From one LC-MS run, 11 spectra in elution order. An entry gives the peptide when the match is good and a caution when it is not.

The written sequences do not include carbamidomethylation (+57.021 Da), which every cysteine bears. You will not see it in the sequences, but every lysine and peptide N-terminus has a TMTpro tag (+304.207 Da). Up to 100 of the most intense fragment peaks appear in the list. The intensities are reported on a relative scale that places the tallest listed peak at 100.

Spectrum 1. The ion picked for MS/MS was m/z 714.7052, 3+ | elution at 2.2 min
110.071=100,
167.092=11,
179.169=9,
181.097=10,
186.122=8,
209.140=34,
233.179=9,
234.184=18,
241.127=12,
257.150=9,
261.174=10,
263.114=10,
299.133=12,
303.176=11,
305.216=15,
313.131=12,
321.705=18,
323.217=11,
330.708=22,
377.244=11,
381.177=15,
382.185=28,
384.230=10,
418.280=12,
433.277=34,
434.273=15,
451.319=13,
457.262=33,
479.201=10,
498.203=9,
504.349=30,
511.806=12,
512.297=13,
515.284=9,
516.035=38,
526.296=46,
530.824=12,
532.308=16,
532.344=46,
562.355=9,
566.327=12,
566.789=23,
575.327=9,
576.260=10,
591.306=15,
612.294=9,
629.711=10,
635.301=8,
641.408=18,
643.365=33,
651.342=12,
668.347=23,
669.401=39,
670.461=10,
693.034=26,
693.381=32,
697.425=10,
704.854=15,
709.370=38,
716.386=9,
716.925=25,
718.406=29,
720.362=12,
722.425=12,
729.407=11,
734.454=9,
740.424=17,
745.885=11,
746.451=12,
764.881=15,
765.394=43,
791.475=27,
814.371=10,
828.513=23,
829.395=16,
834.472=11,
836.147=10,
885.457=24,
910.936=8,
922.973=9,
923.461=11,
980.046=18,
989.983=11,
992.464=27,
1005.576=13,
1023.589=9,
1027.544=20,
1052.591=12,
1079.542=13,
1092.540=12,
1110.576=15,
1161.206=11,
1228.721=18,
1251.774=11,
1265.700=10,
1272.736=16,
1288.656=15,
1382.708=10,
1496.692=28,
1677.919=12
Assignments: 110.071 (H immonium), 299.133 (QP[Oxidation]G internal), 303.176 (y2), 305.216 (cleaved tag), 382.185 (HPF internal), 433.277 (b1), 457.262 (b5^2), 504.349 (a2), 532.344 (b2), 566.327 (b7-H2O^2), 575.327 (b7^2), 641.408 (a3), 669.401 (b3), 829.395 (y7), 992.464 (y8)
Shortlist:
1. QVHPFHVYPQP[Oxidation]GMQR via the M+1 peak (low, 50%)
2. QVHPFHVYPQPGM[Oxidation]QR via the M+1 peak (low, 45%)
Localization is not certain.
From protein: BAG family molecular chaperone regulator 3 (BAG3, O95817)
Observed mass: 2141.094 Da (M+1 peak)

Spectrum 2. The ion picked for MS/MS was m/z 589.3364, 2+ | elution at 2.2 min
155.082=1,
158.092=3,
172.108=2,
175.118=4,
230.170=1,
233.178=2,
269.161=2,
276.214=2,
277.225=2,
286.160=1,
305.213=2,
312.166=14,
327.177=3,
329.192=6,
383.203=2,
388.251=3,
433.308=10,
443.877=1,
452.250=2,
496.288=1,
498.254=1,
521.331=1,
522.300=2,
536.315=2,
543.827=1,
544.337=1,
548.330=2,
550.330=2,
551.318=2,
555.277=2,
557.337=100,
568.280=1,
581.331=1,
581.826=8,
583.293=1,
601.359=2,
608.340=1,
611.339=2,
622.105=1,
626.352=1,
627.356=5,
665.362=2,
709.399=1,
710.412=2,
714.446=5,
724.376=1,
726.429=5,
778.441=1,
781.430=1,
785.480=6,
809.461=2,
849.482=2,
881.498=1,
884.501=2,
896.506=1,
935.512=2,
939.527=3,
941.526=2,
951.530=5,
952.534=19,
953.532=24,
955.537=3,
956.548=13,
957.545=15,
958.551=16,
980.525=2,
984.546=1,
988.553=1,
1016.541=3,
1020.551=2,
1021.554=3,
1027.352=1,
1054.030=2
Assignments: 158.092 (y1-NH3), 175.118 (y1), 305.213 (cleaved tag), 312.166 (y3-NH3), 329.192 (y3), 383.203 (y4-NH3), 452.250 (b1), 496.288 (y5-NH3), 544.337 (b3-CH4SO), 551.318 (b2), 557.337 (p-CH4SO^2), 601.359 (b4-CH4SO), 608.340 (b3), 627.356 (y7), 665.362 (b4), 709.399 (y8-NH3), 714.446 (b5-CH4SO), 726.429 (y8), 778.441 (b5), 785.480 (b6-CH4SO), 849.482 (b6)
Shortlist:
1. M[Oxidation]VGGLAPGR (high, 90%)
Chemical formula: C44[13C]7H89N13[15N]2O14S
Bonds covered: 7 of 8
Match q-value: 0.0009
From protein: Glial fibrillary acidic protein (GFAP, P14136)
Observed mass: 1176.658 Da

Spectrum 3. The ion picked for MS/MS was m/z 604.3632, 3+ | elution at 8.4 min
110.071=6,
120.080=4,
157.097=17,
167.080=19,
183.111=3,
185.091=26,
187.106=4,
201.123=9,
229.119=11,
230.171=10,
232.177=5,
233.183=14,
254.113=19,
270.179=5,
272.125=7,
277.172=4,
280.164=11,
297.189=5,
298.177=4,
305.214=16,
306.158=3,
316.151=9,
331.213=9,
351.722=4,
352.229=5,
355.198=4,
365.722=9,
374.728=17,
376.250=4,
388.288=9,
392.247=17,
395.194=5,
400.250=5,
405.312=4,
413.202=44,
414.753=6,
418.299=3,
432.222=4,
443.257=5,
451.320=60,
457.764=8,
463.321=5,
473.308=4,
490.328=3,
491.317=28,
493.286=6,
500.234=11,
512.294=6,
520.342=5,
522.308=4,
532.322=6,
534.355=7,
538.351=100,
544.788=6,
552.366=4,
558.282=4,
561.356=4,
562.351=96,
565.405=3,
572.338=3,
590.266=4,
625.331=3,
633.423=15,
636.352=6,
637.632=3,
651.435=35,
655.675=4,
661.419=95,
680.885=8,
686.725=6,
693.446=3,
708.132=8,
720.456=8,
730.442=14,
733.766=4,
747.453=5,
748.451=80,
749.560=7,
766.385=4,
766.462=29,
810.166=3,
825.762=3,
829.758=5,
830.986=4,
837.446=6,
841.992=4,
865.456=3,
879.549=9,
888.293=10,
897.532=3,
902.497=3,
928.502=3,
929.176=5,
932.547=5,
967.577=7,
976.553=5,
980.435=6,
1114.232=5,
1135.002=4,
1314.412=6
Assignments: 157.097 (SP-CO internal), 167.080 (SP-H2O internal), 183.111 (SL-H2O internal), 185.091 (SP internal), 187.106 (VS internal), 201.123 (SL internal), 229.119 (LD internal), 254.113 (SPS-H2O internal), 270.179 (VAV internal), 272.125 (SPS internal), 280.164 (PSL-H2O internal), 298.177 (PSL internal), 305.214 (cleaved tag), 316.151 (SLD internal), 355.198 (AVSP internal), 374.728 (y4-H2O^2), 392.247 (b1), 413.202 (PSLD internal), 451.320 (y1), 463.321 (a2), 473.308 (b2-H2O), 491.317 (b2), 520.342 (y2-H2O), 532.322 (y7^2), 534.355 (a3), 538.351 (y2), 562.351 (b3), 633.423 (y3-H2O), 651.435 (y3), 661.419 (b4), 720.456 (a5), 730.442 (b5-H2O), 748.451 (b5), 766.462 (y4), 879.549 (y5), 932.547 (b7)
Shortlist:
1. SVAVSPSLDLSK (very high, 99%)
Chemical formula: C68[13C]14H141N15[15N]4O25
Bonds covered: 10 of 11
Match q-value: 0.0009
From protein: Filamin-A (FLNA, P21333)
Observed mass: 1810.068 Da

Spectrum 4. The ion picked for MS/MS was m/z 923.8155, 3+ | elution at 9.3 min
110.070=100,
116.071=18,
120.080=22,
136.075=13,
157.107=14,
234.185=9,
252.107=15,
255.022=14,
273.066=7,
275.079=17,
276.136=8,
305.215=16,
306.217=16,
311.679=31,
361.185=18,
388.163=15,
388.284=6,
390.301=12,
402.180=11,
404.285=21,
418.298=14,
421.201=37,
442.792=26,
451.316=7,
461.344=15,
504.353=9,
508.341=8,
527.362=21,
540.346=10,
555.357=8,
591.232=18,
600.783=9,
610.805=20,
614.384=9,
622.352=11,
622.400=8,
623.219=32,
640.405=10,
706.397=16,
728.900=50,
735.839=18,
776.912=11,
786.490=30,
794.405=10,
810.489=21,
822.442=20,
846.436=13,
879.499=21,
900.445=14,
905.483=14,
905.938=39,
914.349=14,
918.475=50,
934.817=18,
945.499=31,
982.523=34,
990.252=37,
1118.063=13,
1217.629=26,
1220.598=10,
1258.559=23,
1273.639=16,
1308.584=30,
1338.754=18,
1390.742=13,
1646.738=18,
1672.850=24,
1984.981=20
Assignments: 110.070 (H immonium), 120.080 (F immonium), 305.215 (cleaved tag), 404.285 (b1), 451.316 (y1), 508.341 (y2), 610.805 (b8^2), 622.352 (b3), 822.442 (b5), 918.475 (b6-H2O), 945.499 (b14^2), 1220.598 (b8)
Shortlist:
1. VM[Oxidation]AEANHFIDLSQIPCNGK via the M+1 peak (low, 45%)
Observed mass: 2768.425 Da (M+1 peak)

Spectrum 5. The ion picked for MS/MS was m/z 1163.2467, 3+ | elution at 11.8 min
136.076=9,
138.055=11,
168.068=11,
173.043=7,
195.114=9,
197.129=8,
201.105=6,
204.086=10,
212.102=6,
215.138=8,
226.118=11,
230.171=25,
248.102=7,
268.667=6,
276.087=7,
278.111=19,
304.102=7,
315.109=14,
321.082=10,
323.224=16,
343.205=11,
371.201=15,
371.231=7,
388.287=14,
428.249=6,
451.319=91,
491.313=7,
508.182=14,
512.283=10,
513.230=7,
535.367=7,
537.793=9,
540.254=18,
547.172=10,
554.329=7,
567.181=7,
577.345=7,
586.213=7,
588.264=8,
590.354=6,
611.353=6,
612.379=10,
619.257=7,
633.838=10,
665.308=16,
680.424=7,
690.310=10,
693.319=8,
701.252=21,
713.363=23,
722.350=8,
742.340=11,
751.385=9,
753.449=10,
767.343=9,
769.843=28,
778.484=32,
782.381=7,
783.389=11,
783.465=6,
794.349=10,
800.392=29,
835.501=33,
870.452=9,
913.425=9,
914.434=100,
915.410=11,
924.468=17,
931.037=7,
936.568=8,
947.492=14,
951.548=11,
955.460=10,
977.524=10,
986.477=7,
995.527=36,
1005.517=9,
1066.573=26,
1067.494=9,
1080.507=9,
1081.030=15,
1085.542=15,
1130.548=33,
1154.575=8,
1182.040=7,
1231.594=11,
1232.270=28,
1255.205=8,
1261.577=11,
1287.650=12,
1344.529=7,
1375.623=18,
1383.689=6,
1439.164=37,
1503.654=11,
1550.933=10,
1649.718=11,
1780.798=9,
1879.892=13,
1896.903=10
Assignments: 136.076 (Y immonium), 315.109 (CGP internal), 371.201 (VN[Deamidated]R internal), 451.319 (y1), 554.329 (a2), 633.838 (y9^2), 713.363 (b3), 778.484 (y4), 782.381 (b4-H2O), 800.392 (b4), 835.501 (y5), 914.434 (b5), 995.527 (y6), 1066.573 (y7), 1067.494 (b15-NH3^2), 1080.507 (b7-H2O), 1261.577 (b8), 1287.650 (y20^2), 1375.623 (b9), 1649.718 (b11-H2O), 1780.798 (b12), 1879.892 (b13)
Shortlist:
1. NYMSNPSYNYEIVN[Deamidated]RASLACGPMVK (high, 90%)
Chemical formula: C140[13C]14H241N35[15N]4O46S3
Bonds covered: 13 of 24
From protein: Cytoplasmic dynein 1 heavy chain 1 (DYNC1H1, Q14204)
Observed mass: 3486.718 Da

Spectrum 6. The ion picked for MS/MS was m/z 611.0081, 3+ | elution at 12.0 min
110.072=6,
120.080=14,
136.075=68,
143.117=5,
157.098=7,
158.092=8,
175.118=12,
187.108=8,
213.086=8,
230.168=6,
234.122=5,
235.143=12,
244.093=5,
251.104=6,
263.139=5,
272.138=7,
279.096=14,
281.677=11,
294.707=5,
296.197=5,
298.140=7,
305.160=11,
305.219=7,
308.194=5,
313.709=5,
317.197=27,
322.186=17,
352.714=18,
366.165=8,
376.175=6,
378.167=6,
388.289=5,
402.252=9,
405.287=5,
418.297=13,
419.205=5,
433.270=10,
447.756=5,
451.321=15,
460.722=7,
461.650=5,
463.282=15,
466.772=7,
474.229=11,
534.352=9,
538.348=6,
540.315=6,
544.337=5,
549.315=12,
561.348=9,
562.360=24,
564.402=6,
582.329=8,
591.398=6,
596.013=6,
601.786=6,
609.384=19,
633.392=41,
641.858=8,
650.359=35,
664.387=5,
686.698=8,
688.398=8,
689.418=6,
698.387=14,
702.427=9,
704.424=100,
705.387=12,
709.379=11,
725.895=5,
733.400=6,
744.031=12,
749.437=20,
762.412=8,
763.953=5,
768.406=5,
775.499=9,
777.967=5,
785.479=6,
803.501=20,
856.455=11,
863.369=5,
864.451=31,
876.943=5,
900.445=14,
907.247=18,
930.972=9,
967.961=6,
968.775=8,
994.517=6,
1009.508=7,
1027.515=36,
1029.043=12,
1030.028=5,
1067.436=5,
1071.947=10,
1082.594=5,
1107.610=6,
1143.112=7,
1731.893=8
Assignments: 120.080 (F immonium), 136.075 (Y immonium), 158.092 (y1-NH3), 175.118 (y1), 235.143 (VY-CO internal), 263.139 (VY internal), 279.096 (YD internal), 305.160 (y2-NH3), 322.186 (y2), 378.167 (VYD internal), 419.205 (y3-NH3), 463.282 (b2), 534.352 (a3), 544.337 (b3-H2O), 549.315 (y4), 562.360 (b3), 633.392 (b4), 650.359 (y5), 704.424 (b5), 725.895 (y13-H2O^2), 749.437 (y6), 775.499 (a6), 785.479 (b6-H2O), 803.501 (b6), 864.451 (y7), 1009.508 (y8-H2O), 1027.515 (y8)
Shortlist:
1. GTVAAVYDVTLNFR via the M+1 peak (very high, 99%)
Chemical formula: C77[13C]7H133N19[15N]2O24
Bonds covered: 11 of 13
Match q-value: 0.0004
From protein: 1-acyl-sn-glycerol-3-phosphate acyltransferase gamma (AGPAT3, Q9NRZ7)
Observed mass: 1830.002 Da (M+1 peak)

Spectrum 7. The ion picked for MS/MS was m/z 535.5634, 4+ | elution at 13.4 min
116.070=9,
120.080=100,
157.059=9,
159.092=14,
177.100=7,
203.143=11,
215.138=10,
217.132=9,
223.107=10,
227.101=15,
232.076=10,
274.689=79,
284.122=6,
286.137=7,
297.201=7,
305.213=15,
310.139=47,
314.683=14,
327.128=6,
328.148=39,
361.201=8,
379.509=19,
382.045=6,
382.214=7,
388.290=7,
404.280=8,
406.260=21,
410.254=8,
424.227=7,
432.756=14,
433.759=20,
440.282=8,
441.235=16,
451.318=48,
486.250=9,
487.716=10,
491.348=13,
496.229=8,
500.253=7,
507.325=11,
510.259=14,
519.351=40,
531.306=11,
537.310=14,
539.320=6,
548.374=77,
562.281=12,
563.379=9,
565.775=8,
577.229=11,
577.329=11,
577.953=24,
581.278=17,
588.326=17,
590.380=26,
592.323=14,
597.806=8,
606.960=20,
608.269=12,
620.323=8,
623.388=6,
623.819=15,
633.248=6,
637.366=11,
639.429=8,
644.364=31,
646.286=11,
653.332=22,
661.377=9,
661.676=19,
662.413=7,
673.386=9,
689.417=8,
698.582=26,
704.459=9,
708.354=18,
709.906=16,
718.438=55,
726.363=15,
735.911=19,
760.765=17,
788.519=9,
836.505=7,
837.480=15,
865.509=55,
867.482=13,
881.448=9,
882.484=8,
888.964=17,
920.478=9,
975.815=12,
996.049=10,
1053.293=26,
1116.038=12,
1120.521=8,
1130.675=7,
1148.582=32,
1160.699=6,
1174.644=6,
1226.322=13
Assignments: 120.080 (F immonium), 274.689 (y2^2), 286.137 (LGD internal), 305.213 (cleaved tag), 310.139 (PET-H2O internal), 328.148 (PET internal), 406.260 (b1), 441.235 (PETL internal), 451.318 (y1), 491.348 (a2), 519.351 (b2), 548.374 (y2), 590.380 (b3), 637.366 (y9^2), 718.438 (b4), 865.509 (b5), 1174.644 (b8-H2O)
Shortlist:
1. TLAQFPETLLGDPK via the M+1 peak (very high, 99%)
Chemical formula: C86[13C]14H162N18[15N]4O28
Bonds covered: 7 of 13
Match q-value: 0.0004
From protein: Potassium voltage-gated channel subfamily A member 2 (KCNA2, P16389)
Observed mass: 2138.224 Da (M+1 peak)

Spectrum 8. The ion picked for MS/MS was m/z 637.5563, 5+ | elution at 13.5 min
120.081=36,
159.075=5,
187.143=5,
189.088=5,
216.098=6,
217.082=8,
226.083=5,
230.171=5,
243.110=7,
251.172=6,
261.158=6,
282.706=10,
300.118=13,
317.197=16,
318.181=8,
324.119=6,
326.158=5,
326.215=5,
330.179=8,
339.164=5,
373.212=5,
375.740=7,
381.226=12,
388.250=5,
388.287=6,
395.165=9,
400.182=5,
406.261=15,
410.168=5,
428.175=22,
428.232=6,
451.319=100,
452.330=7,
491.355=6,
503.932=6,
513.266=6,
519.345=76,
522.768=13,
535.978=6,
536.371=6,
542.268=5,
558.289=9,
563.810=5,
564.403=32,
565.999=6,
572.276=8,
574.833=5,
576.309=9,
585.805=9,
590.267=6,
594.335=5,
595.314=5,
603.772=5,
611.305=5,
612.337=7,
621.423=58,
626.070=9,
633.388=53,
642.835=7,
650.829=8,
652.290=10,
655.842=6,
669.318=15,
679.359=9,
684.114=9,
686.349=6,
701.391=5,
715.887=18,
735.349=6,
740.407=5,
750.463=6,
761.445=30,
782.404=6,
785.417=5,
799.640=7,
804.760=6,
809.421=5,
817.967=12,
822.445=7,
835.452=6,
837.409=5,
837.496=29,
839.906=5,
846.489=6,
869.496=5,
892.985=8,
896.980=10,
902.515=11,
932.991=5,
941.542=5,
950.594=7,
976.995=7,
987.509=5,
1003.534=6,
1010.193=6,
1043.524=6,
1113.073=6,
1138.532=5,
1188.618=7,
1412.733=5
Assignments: 120.081 (F immonium), 159.075 (TG internal), 189.088 (SE-CO internal), 216.098 (SQ internal), 217.082 (SE internal), 243.110 (NQ internal), 261.158 (LF internal), 282.706 (y2^2), 300.118 (PDS internal), 318.181 (GLF internal), 375.740 (y4^2), 406.261 (b1), 428.175 (QPDS internal), 451.319 (y1), 491.355 (a2), 519.345 (b2), 564.403 (y2), 621.423 (y3), 633.388 (b3), 669.318 (PDSQLQ internal), 750.463 (y4), 761.445 (b4), 837.496 (y5), 941.542 (y15^2), 950.594 (y6), 1043.524 (b7-NH3), 1188.618 (b8), 1412.733 (b10-NH3)
Shortlist:
1. TLNQPDSQLQLTTGNGLFLSEGLK via the M+1 peak (high, 95%)
Chemical formula: C128[13C]14H234N32[15N]4O45
Bonds covered: 12 of 23
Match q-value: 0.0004
From protein: Alpha-1-antitrypsin (SERPINA1, P01009)
Observed mass: 3182.745 Da (M+1 peak)

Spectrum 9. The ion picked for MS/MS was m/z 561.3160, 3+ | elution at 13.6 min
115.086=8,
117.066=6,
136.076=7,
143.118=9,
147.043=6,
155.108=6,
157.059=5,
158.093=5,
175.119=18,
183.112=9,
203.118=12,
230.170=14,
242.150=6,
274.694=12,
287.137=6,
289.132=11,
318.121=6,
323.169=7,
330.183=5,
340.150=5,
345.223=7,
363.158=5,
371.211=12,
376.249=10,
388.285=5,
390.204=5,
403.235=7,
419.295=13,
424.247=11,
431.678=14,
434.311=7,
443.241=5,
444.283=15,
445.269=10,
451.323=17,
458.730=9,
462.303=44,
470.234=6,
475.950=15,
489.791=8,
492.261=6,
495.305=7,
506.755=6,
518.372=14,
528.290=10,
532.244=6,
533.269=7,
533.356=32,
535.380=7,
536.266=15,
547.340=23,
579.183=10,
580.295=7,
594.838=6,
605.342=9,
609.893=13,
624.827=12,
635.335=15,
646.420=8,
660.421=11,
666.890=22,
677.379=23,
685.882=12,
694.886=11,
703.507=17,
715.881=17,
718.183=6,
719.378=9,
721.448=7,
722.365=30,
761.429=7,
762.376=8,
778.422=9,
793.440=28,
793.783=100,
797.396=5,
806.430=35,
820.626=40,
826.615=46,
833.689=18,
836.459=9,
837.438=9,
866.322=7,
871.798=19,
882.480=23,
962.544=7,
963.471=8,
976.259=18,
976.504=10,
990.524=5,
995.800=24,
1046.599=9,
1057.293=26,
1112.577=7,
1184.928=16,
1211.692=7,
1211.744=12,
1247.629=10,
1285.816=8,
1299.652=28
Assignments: 158.093 (y1-NH3), 175.119 (y1), 203.118 (y3^2), 289.132 (y2-NH3), 536.266 (y4), 547.340 (b2), 635.335 (y5), 660.421 (b3), 722.365 (y6), 1046.599 (b7)
Shortlist:
1. IELEGISVMVMR via the M+1 peak (high, 90%)
Chemical formula: C67[13C]7H130N16[15N]2O21S2
Bonds covered: 7 of 11
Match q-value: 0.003
From protein: Gigaxonin (GAN, Q9H2C0)
Observed mass: 1680.926 Da (M+1 peak)

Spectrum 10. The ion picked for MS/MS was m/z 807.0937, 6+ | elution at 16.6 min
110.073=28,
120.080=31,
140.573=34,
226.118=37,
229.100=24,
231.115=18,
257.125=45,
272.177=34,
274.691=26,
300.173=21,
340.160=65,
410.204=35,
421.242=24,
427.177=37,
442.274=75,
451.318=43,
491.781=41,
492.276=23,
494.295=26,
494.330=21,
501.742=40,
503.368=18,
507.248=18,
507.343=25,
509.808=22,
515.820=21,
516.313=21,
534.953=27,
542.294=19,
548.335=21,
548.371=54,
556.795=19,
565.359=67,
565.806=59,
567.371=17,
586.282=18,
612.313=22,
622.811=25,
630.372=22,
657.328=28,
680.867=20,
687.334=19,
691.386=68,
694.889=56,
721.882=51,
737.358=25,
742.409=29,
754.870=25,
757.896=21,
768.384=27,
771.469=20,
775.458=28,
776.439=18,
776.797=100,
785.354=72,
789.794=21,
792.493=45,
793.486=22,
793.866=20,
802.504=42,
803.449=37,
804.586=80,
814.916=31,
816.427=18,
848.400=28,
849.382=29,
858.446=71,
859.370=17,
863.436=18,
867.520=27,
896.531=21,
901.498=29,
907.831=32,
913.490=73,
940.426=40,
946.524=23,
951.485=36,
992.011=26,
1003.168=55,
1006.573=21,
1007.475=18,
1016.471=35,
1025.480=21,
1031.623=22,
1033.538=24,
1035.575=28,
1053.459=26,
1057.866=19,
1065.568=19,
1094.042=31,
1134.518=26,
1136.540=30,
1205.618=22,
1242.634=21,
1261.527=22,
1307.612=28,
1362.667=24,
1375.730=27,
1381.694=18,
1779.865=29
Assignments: 110.073 (H immonium), 451.318 (y1), 548.335 (y2-NH3), 565.359 (y2), 775.458 (y4-NH3), 792.493 (y4), 901.498 (b6-H2O), 1033.538 (b7)
Shortlist:
1. DLIADSNPMVVANAVAALSEISESHPNSNLLDLNPQNINK via the M+1 peak (low, 60%)
Observed mass: 4836.519 Da (M+1 peak)

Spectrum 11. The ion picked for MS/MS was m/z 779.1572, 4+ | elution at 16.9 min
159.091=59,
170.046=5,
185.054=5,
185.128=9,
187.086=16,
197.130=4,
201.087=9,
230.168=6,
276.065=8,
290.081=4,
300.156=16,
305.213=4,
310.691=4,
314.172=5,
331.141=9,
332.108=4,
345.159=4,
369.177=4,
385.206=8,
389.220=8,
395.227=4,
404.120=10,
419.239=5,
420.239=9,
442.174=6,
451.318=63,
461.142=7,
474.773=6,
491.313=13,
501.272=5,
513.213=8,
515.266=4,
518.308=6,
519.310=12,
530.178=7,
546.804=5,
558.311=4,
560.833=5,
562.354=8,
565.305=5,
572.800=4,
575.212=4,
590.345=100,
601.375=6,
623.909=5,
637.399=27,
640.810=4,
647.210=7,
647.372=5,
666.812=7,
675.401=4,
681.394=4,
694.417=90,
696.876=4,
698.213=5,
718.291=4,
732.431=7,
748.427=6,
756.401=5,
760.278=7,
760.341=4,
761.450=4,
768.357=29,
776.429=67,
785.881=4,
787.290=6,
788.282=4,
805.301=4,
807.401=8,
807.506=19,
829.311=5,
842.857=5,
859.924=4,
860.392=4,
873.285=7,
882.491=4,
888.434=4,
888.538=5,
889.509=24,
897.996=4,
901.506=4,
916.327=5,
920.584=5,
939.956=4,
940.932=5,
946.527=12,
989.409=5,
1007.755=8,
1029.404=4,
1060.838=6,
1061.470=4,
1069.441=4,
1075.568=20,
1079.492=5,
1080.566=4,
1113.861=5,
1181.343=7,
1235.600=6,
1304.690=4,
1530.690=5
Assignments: 159.091 (W immonium), 185.128 (LA internal), 201.087 (AE internal), 276.065 (CD internal), 290.081 (EC internal), 300.156 (LGE internal), 305.213 (cleaved tag), 310.691 (y2-NH3^2), 314.172 (LAE internal), 331.141 (GCL internal), 345.159 (CLA internal), 385.206 (ALAE internal), 404.120 (CDQ internal), 420.239 (b1), 451.318 (y1), 461.142 (CDQG internal), 491.313 (a2), 519.310 (b2), 560.833 (y7^2), 562.354 (a3), 590.345 (b3), 637.399 (y2), 694.417 (y3), 748.427 (a4), 776.429 (b4), 807.506 (y4), 889.509 (b5), 920.584 (y5), 946.527 (b6), 1075.568 (b7), 1235.600 (b8)
Shortlist:
1. DVAWLGECDQGCLALAELLGWK via the M+1 peak (very high, 99%)
Chemical formula: C127[13C]14H220N30[15N]4O40S2
Bonds covered: 14 of 21
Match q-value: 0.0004
From protein: NAD-dependent protein deacetylase sirtuin-2 (SIRT2, Q8IXJ6)
Observed mass: 3112.600 Da (M+1 peak)

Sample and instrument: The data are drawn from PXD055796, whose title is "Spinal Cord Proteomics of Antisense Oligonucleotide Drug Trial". This one is from Homo sapiens. Urea lysis, LysC/trypsin digestion, HLB desalting, TMT labelling with a pooled internal standard per batch, high-pH reversed-phase offline fractionation, nano C18 180-min gradient, data-dependent HCD MS/MS on Orbitrap Astral. Recorded for this sample: run type: fraction series; material: spinal cord tissue; extract: high-pH reversed-phase peptide fraction; fraction: 05. The proteins underwent trypsin digestion. These are HCD spectra acquired on Orbitrap Astral.